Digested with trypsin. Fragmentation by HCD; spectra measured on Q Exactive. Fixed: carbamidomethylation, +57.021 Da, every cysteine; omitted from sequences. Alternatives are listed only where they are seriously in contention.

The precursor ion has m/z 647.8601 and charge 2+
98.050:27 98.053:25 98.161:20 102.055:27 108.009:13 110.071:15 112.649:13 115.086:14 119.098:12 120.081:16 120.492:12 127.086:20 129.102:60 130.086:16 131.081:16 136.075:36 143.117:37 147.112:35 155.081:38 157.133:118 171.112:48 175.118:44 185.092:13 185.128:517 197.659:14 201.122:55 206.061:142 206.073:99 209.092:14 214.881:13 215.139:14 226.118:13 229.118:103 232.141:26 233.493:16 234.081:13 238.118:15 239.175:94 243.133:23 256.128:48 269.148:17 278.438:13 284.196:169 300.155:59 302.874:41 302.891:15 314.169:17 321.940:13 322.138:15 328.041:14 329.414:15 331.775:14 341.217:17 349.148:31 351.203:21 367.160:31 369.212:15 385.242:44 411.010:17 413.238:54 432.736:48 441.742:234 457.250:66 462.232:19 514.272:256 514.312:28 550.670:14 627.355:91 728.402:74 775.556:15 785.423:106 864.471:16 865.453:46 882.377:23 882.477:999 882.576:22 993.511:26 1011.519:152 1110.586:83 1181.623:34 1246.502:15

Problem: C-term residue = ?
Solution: Arginine (R).

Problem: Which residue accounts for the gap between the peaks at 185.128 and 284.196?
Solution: The spacing comes out at 99.068. That corresponds to valine (V), residue mass 99.068.

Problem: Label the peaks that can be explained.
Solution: 175.118 = y1, 232.141 = y2, 457.250 = y4, 514.272 = y5, 627.355 = y6, 728.402 = y7, 785.423 = y8, 882.477 = y9, 441.742 = y9(2+), 1011.519 = y10, 1110.586 = y11, 1181.623 = y12, 185.128 = b2, 284.196 = b3, 413.238 = b4, 864.471 = y9-H2O, 865.453 = y9-NH3, 432.736 = y9-H2O(2+), 993.511 = y10-H2O, 157.133 = a2, 385.242 = a4, 127.086 = int(PG-CO), 143.117 = int(AV-CO), 155.081 = int(PG), 171.112 = int(AV), 201.122 = int(VQ[Deamidated]-CO), 215.139 = int(TL), 226.118 = int(PQ), 229.118 = int(VQ[Deamidated]), 238.118 = int(PGT-H2O), 256.128 = int(PGT), 300.155 = int(AVQ[Deamidated]), 369.212 = int(PGTL)

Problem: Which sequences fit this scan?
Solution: IAVQ[Deamidated]PGTLGPQGR (high, 99%)